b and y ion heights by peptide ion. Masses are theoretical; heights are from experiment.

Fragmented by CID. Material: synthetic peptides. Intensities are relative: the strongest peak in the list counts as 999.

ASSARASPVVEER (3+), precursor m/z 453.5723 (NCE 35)
159.076 <124> b2
175.119 <40> y1
217.106 <9> y3²⁺
237.127 <10> b5²⁺
246.108 <20> b3
266.640 <345> y4²⁺
272.646 <12> b6²⁺
304.162 <116> y2
316.162 <198> b7²⁺
316.174 <198> y5²⁺
317.146 <16> b4
364.688 <912> b8²⁺
364.701 <912> y6²⁺
408.217 <75> y7²⁺
414.222 <999> b9²⁺
433.204 <584> y3
443.735 <63> y8²⁺
463.756 <285> b10²⁺
473.247 <37> b5
521.786 <23> y9²⁺
528.278 <112> b11²⁺
532.273 <992> y4
544.284 <37> b6
557.304 <155> y10²⁺
600.820 <998> y11²⁺
631.316 <493> b7
631.341 <493> y5
644.336 <207> y12²⁺
728.369 <277> b8
728.394 <277> y6
815.426 <7> y7
827.437 <216> b9
886.463 <4> y8
926.505 <9> b10

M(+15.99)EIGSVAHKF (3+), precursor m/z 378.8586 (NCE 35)
147.594 <3> y2²⁺
166.086 <140> y1
216.124 <34> y3²⁺
251.642 <163> y4²⁺
277.085 <124> b2
294.181 <94> y2
301.176 <105> y5²⁺
344.692 <52> y6²⁺
373.203 <720> y7²⁺
390.169 <86> b3
421.197 <107> b8²⁺
429.745 <999> y8²⁺
431.240 <218> y3
447.191 <15> b4
485.245 <248> b9²⁺
494.267 <491> y9²⁺
502.277 <235> y4
534.223 <72> b5
601.346 <8> y5
633.291 <77> b6
688.378 <14> y6
704.328 <7> b7
745.399 <13> y7
841.387 <2> b8

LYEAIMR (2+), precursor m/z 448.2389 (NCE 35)
175.119 <21> y1
277.155 <407> b2
306.159 <79> y2
310.165 <5> y5²⁺
391.697 <40> y6²⁺
406.197 <132> b3
419.243 <132> y3
477.234 <55> b4
490.281 <244> y4
590.318 <40> b5
619.323 <999> y5
721.359 <19> b6
782.387 <62> y6

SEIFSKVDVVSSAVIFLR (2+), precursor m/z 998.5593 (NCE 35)
288.203 <14> y2
330.166 <70> b3
435.271 <140> y3
477.234 <80> b4
496.300 <17> y9²⁺
503.266 <8> b9²⁺
548.355 <143> y4
564.266 <104> b5
596.316 <11> b11²⁺
603.348 <4> y11²⁺
647.424 <115> y5
675.351 <24> b13²⁺
692.361 <88> b6
716.930 <112> y13²⁺
718.461 <160> y6
724.885 <18> b14²⁺
760.446 <182> y14²⁺
781.427 <14> b15²⁺
791.430 <415> b7
805.493 <198> y7
833.980 <274> y15²⁺
854.961 <95> b16²⁺
890.522 <397> y16²⁺
892.525 <646> y8
906.457 <258> b8
911.503 <28> b17²⁺
991.594 <479> y9
1005.525 <44> b9
1090.662 <390> y10
1104.594 <214> b10
1191.626 <69> b11
1205.689 <999> y11
1278.658 <42> b12
1304.757 <861> y12
1349.695 <33> b13
1432.852 <135> y13
1448.763 <88> b14
1519.884 <129> y14
1561.847 <89> b15
1666.953 <35> y15
1708.916 <20> b16
1780.037 <1> y16
1822.000 <27> b17

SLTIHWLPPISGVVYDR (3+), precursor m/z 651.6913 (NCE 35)
201.123 <1> b2
227.108 <1> y3²⁺
276.642 <1> y4²⁺
276.661 <1> b5²⁺
290.146 <8> y2
302.171 <1> b3
326.177 <2> y5²⁺
354.687 <2> y6²⁺
369.700 <1> b6²⁺
398.203 <21> y7²⁺
415.255 <1> b4
426.242 <7> b7²⁺
453.209 <113> y3
474.769 <33> b8²⁺
503.272 <19> y9²⁺
523.295 <48> b9²⁺
552.278 <999> y4
552.314 <999> b5
579.837 <124> b10²⁺
608.340 <3> y11²⁺
623.353 <111> b11²⁺
651.864 <1> b12²⁺
701.380 <193> y12²⁺
701.398 <193> b13²⁺
708.367 <81> y6
738.393 <7> b6
750.932 <141> b14²⁺
769.909 <4> y13²⁺
795.400 <115> y7
832.464 <21> b15²⁺
851.477 <318> b7
876.975 <26> y15²⁺
889.977 <7> b16²⁺
908.484 <11> y8
933.517 <1> y16²⁺
948.530 <7> b8
1005.536 <34> y9
1045.583 <1> b9
1102.589 <16> y10
1158.667 <18> b10
1245.699 <2> b11
1302.720 <5> b12
1401.753 <1> y12
1401.789 <1> b13